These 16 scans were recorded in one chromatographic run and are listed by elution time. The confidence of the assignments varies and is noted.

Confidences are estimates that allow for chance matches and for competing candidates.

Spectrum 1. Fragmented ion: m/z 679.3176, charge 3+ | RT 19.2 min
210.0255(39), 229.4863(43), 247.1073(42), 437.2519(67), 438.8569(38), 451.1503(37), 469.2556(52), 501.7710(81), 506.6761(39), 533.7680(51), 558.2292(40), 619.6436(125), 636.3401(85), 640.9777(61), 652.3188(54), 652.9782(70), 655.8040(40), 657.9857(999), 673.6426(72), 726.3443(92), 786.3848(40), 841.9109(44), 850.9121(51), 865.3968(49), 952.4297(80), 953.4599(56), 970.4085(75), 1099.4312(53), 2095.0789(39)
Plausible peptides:
1) DREPIDEDEM[Oxidation]RITSTGR [tentative]
What each peak is: {"y8-CH4SO++": 437.2519, "y8++": 469.2556, "y9-CH4SO++": 501.7710, "y9++": 533.7680, "y16+++": 640.9777, "y11++": 655.8040, "p-CH4SO+++": 657.9857, "p-NH3+++": 673.6426, "b6": 726.3443, "y16-NH3++": 952.4297, "b8": 970.4085}

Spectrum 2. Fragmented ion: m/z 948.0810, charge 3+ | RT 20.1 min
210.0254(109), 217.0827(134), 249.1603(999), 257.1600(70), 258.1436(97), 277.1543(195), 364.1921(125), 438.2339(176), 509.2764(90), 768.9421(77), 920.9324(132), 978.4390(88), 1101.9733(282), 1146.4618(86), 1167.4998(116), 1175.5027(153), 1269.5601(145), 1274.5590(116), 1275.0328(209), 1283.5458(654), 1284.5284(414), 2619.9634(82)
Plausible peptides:
1) YISEFSC[Carbamidomethyl]DEGKKEASNC[Carbamidomethyl]AQEAYQK [fairly confident]
Modified residues: carbamidomethylation on C7 and carbamidomethylation on C17 | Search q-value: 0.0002
What each peak is: {"internal SE": 217.0827, "a2": 249.1603, "y2-H2O": 257.1600, "y2-NH3": 258.1436, "b2": 277.1543, "b3": 364.1921, "y3": 438.2339, "y4": 509.2764, "y16++": 920.9324, "y17++": 978.4390, "y19++": 1101.9733, "b20++": 1167.4998, "y20++": 1175.5027, "y11": 1269.5601, "y22-H2O++": 1274.5590, "y22-NH3++": 1275.0328, "y22++": 1283.5458, "b22++": 1284.5284}

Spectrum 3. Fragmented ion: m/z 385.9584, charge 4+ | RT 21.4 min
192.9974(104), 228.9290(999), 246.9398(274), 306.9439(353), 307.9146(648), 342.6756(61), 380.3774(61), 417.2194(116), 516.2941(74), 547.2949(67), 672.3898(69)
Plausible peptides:
1) YRQIFSVMVNQR [fairly confident]
Modified residues: none | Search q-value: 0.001
What each peak is: {"y3": 417.2194, "y4": 516.2941, "y9++": 547.2949}

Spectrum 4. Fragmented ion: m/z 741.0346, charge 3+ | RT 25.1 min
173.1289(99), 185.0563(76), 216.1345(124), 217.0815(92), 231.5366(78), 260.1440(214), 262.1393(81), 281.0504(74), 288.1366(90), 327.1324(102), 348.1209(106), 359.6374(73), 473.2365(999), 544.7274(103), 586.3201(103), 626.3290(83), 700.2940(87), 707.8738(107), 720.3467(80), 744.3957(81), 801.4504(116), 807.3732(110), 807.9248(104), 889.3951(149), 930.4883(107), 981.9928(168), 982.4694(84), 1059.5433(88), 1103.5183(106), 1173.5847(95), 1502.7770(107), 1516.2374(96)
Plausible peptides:
1) MKTDMLSLQNEESKIPNDK [tentative]
2) MKTDMLSIQNEESKIPNDK [tentative]
Mass alone cannot separate the I and L versions.
What each peak is under the best match: {"internal SK": 216.1345, "internal TD": 217.0815, "b2": 260.1440, "y2": 262.1393, "internal PND": 327.1324, "y4": 473.2365, "y5": 586.3201, "y12++": 707.8738, "b6": 720.3467, "y7": 801.4504, "b7": 807.3732, "y14++": 807.9248, "y8": 930.4883, "y9": 1059.5433, "y10": 1173.5847}

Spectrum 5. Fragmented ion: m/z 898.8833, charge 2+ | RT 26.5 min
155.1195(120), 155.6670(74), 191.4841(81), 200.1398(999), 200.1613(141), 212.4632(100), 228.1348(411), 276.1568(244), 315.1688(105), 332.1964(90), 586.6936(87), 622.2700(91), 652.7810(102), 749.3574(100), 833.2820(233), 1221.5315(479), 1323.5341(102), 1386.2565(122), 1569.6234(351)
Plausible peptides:
1) NISC[Carbamidomethyl]TPDEMNMDIKE [fairly confident]
Modified residues: carbamidomethylation on C4 | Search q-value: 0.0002
What each peak is: {"a2": 200.1398, "b2": 228.1348, "y2": 276.1568, "b3": 315.1688, "y11-H2O++": 652.7810, "y6": 749.3574, "y10": 1221.5315, "y13": 1569.6234}

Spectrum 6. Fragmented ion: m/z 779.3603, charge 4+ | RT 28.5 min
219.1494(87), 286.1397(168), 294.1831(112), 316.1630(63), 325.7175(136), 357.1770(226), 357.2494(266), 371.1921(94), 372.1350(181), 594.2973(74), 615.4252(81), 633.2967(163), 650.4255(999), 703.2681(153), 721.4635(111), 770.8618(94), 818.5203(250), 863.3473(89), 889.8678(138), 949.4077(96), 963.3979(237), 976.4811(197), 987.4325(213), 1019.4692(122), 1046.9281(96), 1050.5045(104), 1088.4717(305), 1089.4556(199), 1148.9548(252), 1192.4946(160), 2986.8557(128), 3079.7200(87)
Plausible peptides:
1) SSSDKDENTIDYGNHDFPC[Carbamidomethyl]NPAPPVPIK [fairly confident]
Modified residues: carbamidomethylation on C19 | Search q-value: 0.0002
What each peak is: {"internal PPV": 294.1831, "y6++": 325.7175, "y3": 357.2494, "internal PC[Carbamidomethyl]N": 372.1350, "y6": 650.4255, "y7": 721.4635, "y8": 818.5203, "b8": 863.3473, "b16++": 889.8678, "b17++": 963.3979, "y18++": 1019.4692, "b20++": 1148.9548, "b11": 1192.4946}

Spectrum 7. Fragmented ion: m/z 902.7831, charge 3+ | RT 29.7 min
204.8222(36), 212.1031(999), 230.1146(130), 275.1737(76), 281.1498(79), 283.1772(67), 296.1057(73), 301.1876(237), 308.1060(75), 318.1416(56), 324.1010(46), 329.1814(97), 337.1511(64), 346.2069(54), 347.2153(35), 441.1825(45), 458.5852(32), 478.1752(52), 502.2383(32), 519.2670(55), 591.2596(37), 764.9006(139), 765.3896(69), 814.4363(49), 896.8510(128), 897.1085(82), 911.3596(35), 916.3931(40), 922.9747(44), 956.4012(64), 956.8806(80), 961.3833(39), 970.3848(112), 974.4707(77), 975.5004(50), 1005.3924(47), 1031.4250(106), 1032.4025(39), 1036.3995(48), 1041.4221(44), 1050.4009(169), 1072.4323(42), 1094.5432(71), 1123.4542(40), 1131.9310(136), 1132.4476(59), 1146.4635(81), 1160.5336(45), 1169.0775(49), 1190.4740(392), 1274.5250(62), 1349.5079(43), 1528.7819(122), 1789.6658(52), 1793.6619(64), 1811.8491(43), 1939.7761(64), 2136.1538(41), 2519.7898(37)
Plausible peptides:
1) ENKFTGWTDVPLSEKGEEEAIAAGK [fairly confident]
Modified residues: none | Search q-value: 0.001
What each peak is: {"y3": 275.1737, "y4-NH3": 329.1814, "y4": 346.2069, "b4-NH3": 502.2383, "y15++": 764.9006, "y16++": 814.4363, "p-NH3+++": 897.1085, "y10": 974.4707, "y21++": 1094.5432, "b10-H2O": 1160.5336, "y15": 1528.7819}

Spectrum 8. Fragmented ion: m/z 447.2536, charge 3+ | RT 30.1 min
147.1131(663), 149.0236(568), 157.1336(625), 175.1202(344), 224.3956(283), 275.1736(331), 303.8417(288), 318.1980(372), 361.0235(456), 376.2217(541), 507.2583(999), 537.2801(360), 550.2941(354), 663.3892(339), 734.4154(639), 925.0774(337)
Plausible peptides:
1) ALIHDIAVMTGAK [confident]
Modified residues: none | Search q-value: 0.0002
What each peak is: {"y1": 147.1131, "a2": 157.1336, "y3": 275.1736, "y4": 376.2217, "y5": 507.2583, "b5": 550.2941, "b6": 663.3892, "b7": 734.4154}

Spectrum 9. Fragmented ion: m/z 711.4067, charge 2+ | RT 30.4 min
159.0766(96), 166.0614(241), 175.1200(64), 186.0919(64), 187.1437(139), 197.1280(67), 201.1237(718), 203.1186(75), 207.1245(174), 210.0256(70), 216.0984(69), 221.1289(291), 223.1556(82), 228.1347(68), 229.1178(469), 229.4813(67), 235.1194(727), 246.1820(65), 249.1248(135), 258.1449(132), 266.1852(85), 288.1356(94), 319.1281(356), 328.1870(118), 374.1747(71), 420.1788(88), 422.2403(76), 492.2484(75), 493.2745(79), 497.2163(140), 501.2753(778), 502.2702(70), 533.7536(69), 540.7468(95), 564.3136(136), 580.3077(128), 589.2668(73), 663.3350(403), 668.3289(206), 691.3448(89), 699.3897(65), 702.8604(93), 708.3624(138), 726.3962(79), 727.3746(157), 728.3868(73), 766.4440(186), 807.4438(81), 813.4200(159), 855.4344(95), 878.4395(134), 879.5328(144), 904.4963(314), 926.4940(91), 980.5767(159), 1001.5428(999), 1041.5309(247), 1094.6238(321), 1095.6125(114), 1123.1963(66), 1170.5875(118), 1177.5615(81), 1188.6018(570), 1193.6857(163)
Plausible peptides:
1) DIVNTITYNLKK [fairly confident]
Modified residues: none | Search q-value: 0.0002
What each peak is: {"a2": 201.1237, "b2": 229.1178, "b3": 328.1870, "y6": 766.4440, "y7": 879.5328, "y8": 980.5767, "y9": 1094.6238, "y10": 1193.6857}

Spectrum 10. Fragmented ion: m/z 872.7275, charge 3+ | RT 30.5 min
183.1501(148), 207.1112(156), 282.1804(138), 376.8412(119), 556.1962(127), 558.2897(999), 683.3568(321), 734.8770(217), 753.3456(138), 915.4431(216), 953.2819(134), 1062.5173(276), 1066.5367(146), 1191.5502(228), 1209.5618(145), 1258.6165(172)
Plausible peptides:
1) FSGWKEDISTC[Carbamidomethyl]NEFDELPENAK [tentative]
What each peak is: {"a2": 207.1112, "y5": 558.2897, "y8": 915.4431, "y9": 1062.5173, "y10": 1191.5502}

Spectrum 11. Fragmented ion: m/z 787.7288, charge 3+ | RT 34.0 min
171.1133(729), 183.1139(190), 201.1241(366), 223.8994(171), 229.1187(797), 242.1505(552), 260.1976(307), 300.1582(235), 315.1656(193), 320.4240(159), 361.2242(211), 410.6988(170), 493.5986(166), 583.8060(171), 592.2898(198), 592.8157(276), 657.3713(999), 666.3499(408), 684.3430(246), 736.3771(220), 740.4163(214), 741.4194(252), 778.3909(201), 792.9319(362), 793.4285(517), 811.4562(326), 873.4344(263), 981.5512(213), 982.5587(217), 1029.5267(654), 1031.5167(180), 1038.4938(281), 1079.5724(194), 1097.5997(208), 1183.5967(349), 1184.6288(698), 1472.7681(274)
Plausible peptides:
1) IDASENFLSNLQGVTDPEQKR [fairly confident]
Modified residues: none | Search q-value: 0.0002
What each peak is: {"a2": 201.1241, "b2": 229.1187, "b3": 300.1582, "internal LSN": 315.1656, "y5": 657.3713, "y12-NH3++": 684.3430, "y13++": 736.3771, "y14++": 792.9319, "y14++ iso1": 793.4285, "y7": 873.4344, "y9": 1029.5267, "y18++": 1031.5167}

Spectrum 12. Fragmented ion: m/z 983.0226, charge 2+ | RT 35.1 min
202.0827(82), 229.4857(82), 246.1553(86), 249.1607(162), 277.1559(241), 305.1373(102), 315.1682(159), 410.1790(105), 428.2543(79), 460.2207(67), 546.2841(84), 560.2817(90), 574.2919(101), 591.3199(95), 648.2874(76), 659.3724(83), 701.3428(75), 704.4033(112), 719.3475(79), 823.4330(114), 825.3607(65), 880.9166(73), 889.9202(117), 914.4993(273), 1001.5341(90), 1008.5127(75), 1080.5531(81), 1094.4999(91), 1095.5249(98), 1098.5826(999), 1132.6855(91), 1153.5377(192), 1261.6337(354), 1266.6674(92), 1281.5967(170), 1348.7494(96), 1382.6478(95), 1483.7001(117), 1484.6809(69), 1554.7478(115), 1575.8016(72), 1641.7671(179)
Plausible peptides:
1) LYLSNLYPSPSINNIEK [fairly confident]
Modified residues: none | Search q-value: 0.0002
What each peak is: {"internal SN": 202.0827, "a2": 249.1607, "b2": 277.1559, "internal LSN": 315.1682, "internal LSNL": 428.2543, "b5-NH3": 574.2919, "b5": 591.3199, "b6": 704.4033, "y8": 914.4993, "y9": 1001.5341, "y10": 1098.5826, "y11": 1261.6337, "y14": 1575.8016}

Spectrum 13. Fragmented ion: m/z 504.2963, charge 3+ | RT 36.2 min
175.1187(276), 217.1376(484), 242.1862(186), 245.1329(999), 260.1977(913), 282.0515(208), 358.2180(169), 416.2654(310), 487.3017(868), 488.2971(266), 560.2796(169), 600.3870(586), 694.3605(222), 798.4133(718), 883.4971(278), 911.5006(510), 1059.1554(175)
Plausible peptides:
1) DLGRDLAGIIAIQR [fairly confident]
Modified residues: none | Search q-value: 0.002
What each peak is: {"y1": 175.1187, "y3": 416.2654, "y4": 487.3017, "y5": 600.3870, "b8": 798.4133, "b9": 911.5006}

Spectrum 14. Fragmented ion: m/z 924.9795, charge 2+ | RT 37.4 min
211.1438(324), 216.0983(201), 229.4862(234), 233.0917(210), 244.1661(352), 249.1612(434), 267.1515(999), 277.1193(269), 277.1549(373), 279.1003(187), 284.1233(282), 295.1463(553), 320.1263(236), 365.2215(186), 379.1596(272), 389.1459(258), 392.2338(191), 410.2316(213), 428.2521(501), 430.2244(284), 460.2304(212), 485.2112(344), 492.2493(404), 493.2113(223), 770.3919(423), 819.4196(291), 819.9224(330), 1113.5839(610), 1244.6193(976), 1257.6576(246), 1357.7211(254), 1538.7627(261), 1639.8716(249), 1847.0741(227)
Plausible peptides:
1) IYTNIMTEIDNLPSPK [fairly confident]
Modified residues: none | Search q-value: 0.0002
What each peak is: {"internal LP": 211.1438, "internal TN": 216.0983, "y2": 244.1661, "a2": 249.1612, "b2": 277.1549, "internal YTN": 379.1596, "y4": 428.2521, "b4": 492.2493, "b7-H2O": 819.4196, "y10": 1113.5839, "y11": 1244.6193, "y12": 1357.7211}

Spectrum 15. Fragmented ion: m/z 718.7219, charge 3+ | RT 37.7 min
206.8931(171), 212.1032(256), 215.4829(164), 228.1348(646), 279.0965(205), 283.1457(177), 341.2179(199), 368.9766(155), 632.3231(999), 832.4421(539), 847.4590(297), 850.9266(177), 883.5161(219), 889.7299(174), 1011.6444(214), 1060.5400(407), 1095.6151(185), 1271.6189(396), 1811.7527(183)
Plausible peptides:
1) LNLLSDKVPNPMSLPLC[Carbamidomethyl]SR [fairly confident]
Modified residues: carbamidomethylation on C17 | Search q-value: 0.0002
What each peak is: {"internal PN": 212.1032, "b2": 228.1348, "b3": 341.2179, "y5": 632.3231, "y7": 832.4421, "y15++": 850.9266, "b8": 883.5161, "y9": 1060.5400, "y11": 1271.6189}

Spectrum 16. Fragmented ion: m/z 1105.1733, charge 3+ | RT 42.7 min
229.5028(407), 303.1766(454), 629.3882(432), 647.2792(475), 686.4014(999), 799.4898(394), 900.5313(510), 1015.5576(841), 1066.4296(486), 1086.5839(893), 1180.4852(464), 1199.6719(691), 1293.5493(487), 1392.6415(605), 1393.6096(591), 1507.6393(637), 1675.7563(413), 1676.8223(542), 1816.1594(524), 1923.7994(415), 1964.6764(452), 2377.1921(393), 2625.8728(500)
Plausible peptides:
1) GC[Carbamidomethyl]DTRFDVDNLVDMC[Carbamidomethyl]NSDLADTIGNLVQR [fairly confident]
Modified residues: carbamidomethylation on C2 and carbamidomethylation on C15 | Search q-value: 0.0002
What each peak is: {"y2": 303.1766, "b11++": 647.2792, "y6": 686.4014, "y7": 799.4898, "y8": 900.5313, "y9": 1015.5576, "b9": 1066.4296, "y10": 1086.5839, "b10": 1180.4852, "y11": 1199.6719, "b11": 1293.5493, "b12": 1392.6415, "b13": 1507.6393}

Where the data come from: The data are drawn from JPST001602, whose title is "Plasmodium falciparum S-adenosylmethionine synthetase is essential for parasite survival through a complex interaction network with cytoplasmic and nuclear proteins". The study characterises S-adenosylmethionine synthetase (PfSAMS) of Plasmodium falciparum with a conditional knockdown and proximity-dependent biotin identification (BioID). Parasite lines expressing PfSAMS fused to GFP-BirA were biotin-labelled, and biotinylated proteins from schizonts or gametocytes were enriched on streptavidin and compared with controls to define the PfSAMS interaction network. The sample: organism: Plasmodium falciparum; strain: NF54; extract: streptavidin pull-down of biotinylated proteins; method: nanoLC-MS/MS Orbitrap Exploris 480 DDA positive mode. enzyme=trypsin. The spectra were recorded with HCD fragmentation.